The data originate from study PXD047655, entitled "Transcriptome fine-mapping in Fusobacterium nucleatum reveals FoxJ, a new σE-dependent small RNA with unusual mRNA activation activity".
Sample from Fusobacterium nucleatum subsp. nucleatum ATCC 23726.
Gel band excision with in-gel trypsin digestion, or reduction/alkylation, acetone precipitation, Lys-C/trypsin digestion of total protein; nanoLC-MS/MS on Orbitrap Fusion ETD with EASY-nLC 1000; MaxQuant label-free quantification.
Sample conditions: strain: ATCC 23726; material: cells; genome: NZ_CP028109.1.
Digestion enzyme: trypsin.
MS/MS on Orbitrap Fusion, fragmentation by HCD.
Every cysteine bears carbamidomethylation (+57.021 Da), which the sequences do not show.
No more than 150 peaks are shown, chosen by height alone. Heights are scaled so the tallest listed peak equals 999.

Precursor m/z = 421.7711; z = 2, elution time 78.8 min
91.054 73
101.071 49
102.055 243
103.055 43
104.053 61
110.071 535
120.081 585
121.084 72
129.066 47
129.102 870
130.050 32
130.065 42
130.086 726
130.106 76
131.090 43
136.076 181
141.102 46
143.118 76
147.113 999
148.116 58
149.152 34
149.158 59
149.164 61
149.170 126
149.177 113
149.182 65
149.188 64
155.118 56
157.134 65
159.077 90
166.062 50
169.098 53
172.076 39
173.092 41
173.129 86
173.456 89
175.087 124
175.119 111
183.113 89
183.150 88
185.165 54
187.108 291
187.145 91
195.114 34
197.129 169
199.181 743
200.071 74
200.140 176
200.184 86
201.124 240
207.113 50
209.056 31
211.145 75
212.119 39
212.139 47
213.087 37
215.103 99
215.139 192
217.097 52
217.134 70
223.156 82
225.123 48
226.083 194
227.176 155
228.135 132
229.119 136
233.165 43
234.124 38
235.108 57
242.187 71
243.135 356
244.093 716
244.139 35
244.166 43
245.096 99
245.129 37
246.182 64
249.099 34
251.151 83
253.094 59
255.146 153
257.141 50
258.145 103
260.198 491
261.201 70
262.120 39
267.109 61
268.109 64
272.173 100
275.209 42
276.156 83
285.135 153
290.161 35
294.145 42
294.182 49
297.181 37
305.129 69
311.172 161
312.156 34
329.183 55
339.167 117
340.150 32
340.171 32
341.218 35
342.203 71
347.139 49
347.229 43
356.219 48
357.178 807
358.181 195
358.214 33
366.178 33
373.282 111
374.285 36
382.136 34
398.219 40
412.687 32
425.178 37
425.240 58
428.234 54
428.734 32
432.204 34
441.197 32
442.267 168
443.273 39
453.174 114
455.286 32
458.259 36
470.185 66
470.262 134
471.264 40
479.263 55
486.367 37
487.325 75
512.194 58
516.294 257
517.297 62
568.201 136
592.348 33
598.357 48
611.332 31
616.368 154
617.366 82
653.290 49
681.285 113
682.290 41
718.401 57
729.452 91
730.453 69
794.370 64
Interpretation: LIENLIK
Est. probability: 0.40
Runners-up: ILENLLK, 0.40; IIENIIK, 0.15
These differ only by I and L, which have the same mass.
Peak labels, assuming the first: 102.06: immonium E, 129.10: y1-H2O, 130.09: y1-NH3, 131.09: y1-NH3 M+1, 147.11: y1, 148.12: y1 M+1, 199.18: a2, 200.18: a2 M+1, 227.18: b2, 242.19: y2-H2O, 244.17: y4²⁺, 260.20: y2, 261.20: y2 M+1, 339.17: int IEN-H2O, 340.17: int IEN-H2O M+1, 341.22: int NLI, 356.22: b3, 357.18: int IEN, 358.18: int IEN M+1, 373.28: y3, 374.29: y3 M+1, 442.27: a4, 443.27: a4 M+1, 470.26: b4, 471.26: b4 M+1, 487.33: y4, 598.36: y5-H2O, 616.37: y5, 617.37: y5 M+1, 729.45: y6, 730.45: y6 M+1